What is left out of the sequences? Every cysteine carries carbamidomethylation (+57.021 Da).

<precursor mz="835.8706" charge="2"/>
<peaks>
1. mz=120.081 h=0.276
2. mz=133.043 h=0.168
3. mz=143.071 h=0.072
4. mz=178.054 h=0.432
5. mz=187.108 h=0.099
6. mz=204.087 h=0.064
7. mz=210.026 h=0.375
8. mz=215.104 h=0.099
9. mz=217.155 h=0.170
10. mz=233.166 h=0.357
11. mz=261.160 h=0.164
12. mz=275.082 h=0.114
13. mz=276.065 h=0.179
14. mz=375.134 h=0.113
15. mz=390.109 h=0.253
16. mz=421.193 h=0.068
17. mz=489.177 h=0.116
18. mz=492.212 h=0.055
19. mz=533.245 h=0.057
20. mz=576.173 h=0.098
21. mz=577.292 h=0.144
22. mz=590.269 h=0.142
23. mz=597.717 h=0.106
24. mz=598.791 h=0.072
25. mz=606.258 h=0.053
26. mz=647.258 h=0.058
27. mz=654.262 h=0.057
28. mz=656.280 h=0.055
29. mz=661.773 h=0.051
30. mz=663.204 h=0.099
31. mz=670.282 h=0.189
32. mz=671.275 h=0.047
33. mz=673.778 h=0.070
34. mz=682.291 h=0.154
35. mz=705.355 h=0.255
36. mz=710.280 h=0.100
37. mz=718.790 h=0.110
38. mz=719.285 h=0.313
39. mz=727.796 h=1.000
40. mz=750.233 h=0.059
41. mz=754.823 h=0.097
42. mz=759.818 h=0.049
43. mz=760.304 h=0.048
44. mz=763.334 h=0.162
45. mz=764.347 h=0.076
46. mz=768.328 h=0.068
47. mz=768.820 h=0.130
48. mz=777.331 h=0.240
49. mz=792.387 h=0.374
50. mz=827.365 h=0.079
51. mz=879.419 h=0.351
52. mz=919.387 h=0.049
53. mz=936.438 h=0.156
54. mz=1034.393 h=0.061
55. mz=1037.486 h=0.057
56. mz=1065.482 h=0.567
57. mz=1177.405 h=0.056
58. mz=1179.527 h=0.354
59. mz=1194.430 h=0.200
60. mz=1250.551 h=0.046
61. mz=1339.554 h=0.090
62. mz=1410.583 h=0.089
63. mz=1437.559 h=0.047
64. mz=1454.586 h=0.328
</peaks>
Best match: FLCRQSSGENCDVV, probability 99%
Modifications: only the fixed ones
Chemical formula: C67H107N21O25S2
Cleavages seen: 12 of 13
Protein match: Polymeric immunoglobulin receptor (PIGR, P01833)
Organism: Homo sapiens
Observed mass: 1669.727 Da
Order not fixed by the main ion series: F1-L2
Peaks accounted for:
<peaks>
1. mz=120.081 h=0.276 assignment=immonium F
2. mz=133.043 h=0.168 assignment=immonium C(cam)
3. mz=143.071 h=0.072 assignment=?
4. mz=178.054 h=0.432 assignment=?
5. mz=187.108 h=0.099 assignment=internal DV-CO
6. mz=204.087 h=0.064 assignment=?
7. mz=210.026 h=0.375 assignment=?
8. mz=215.104 h=0.099 assignment=internal DV
9. mz=217.155 h=0.170 assignment=y2
10. mz=233.166 h=0.357 assignment=a2
11. mz=261.160 h=0.164 assignment=b2
12. mz=275.082 h=0.114 assignment=internal NC
13. mz=276.065 h=0.179 assignment=internal CD
14. mz=375.134 h=0.113 assignment=internal CDV
15. mz=390.109 h=0.253 assignment=internal NCD
16. mz=421.193 h=0.068 assignment=b3
17. mz=489.177 h=0.116 assignment=internal NCDV
18. mz=492.212 h=0.055 assignment=y4
19. mz=533.245 h=0.057 assignment=b9(2+)
20. mz=576.173 h=0.098 assignment=?
21. mz=577.292 h=0.144 assignment=b4
22. mz=590.269 h=0.142 assignment=b10(2+)
23. mz=597.717 h=0.106 assignment=?
24. mz=598.791 h=0.072 assignment=?
25. mz=606.258 h=0.053 assignment=y5
26. mz=647.258 h=0.058 assignment=?
27. mz=654.262 h=0.057 assignment=?
28. mz=656.280 h=0.055 assignment=?
29. mz=661.773 h=0.051 assignment=b11-NH3(2+)
30. mz=663.204 h=0.099 assignment=?
31. mz=670.282 h=0.189 assignment=b11(2+)
32. mz=671.275 h=0.047 assignment=?
33. mz=673.778 h=0.070 assignment=?
34. mz=682.291 h=0.154 assignment=?
35. mz=705.355 h=0.255 assignment=b5
36. mz=710.280 h=0.100 assignment=?
37. mz=718.790 h=0.110 assignment=b12-H2O(2+)
38. mz=719.285 h=0.313 assignment=b12-NH3(2+)
39. mz=727.796 h=1.000 assignment=b12(2+)
40. mz=750.233 h=0.059 assignment=?
41. mz=754.823 h=0.097 assignment=?
42. mz=759.818 h=0.049 assignment=?
43. mz=760.304 h=0.048 assignment=?
44. mz=763.334 h=0.162 assignment=?
45. mz=764.347 h=0.076 assignment=?
46. mz=768.328 h=0.068 assignment=b13-H2O(2+)
47. mz=768.820 h=0.130 assignment=b13-NH3(2+)
48. mz=777.331 h=0.240 assignment=b13(2+)
49. mz=792.387 h=0.374 assignment=b6
50. mz=827.365 h=0.079 assignment=?
51. mz=879.419 h=0.351 assignment=b7
52. mz=919.387 h=0.049 assignment=?
53. mz=936.438 h=0.156 assignment=b8
54. mz=1034.393 h=0.061 assignment=?
55. mz=1037.486 h=0.057 assignment=a9
56. mz=1065.482 h=0.567 assignment=b9
57. mz=1177.405 h=0.056 assignment=?
58. mz=1179.527 h=0.354 assignment=b10
59. mz=1194.430 h=0.200 assignment=?
60. mz=1250.551 h=0.046 assignment=y11
61. mz=1339.554 h=0.090 assignment=b11
62. mz=1410.583 h=0.089 assignment=y12
63. mz=1437.559 h=0.047 assignment=b12-NH3
64. mz=1454.586 h=0.328 assignment=b12
</peaks>

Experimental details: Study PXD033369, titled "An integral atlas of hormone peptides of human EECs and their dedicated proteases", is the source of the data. The sample was sourced from Homo sapiens. Sample details: genotype: wild type. No digest: the peptides were measured without adding a protease. Which instrument? Orbitrap Exploris 480.